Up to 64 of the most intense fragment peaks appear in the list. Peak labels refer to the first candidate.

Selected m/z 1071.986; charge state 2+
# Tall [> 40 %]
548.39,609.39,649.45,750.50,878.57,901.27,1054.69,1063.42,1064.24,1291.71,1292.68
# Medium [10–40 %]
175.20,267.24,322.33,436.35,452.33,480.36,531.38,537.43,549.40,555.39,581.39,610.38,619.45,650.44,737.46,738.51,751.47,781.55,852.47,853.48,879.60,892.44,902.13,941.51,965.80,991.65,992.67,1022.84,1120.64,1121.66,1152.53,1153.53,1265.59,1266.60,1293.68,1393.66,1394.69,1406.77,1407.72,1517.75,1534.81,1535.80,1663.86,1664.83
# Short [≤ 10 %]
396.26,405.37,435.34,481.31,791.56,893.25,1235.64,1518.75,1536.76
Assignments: 175.20: y1; 322.33: y2; 548.39: y4; 649.45: y5; 750.50: y6; 878.57: y7; 991.65: y8; 1120.64: y9; 1291.71: y11; 1406.77: y12; 1534.81: y13; 1663.86: y14; 901.27: y15++; 965.80: y16++; 1022.84: y17++; 480.36: b4; 609.39: b5; 737.46: b6; 852.47: b7; 1152.53: b10; 1265.59: b11; 1393.66: b12; 531.38: y4-NH3; 1517.75: y13-NH3; 892.44: b8-NH3; 452.33: a4; 581.39: a5; 1063.42: parent-H2O++; 481.31: b4 iso1; 549.40: y4 iso1; 610.38: b5 iso1; 738.51: b6 iso1; 751.47: y6 iso1; 853.48: b7 iso1; 879.60: y7 iso1; 893.25: b8-NH3 iso1; 992.67: y8 iso1; 1121.66: y9 iso1; 1153.53: b10 iso1; 1266.60: b11 iso1; 1292.68: y11 iso1; 1394.69: b12 iso1; 1407.72: y12 iso1; 1518.75: y13-NH3 iso1; 1535.80: y13 iso1; 1664.83: y14 iso1
Top candidate: VNEHEQDGNELQTTPEFR - 0.99
Chemical formula: C89H135N27O35; Calculated mass: 2141.9614 Da; Bond coverage: 15 of 17; Source protein: Protein CUSTOS (CUSTOS, Q96C57); Species: Homo sapiens; Observed mass: 2141.957 Da

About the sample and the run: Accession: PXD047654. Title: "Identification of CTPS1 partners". The sample was taken from Homo sapiens. Conditions of this sample: strain: HEK293T; material: cells; extract: GFP-Trap immunoprecipitate, on-bead tryptic digest. Protease: trypsin. Acquired on Orbitrap Fusion with HCD. MS2 resolution: low (0.5 m/z tolerance).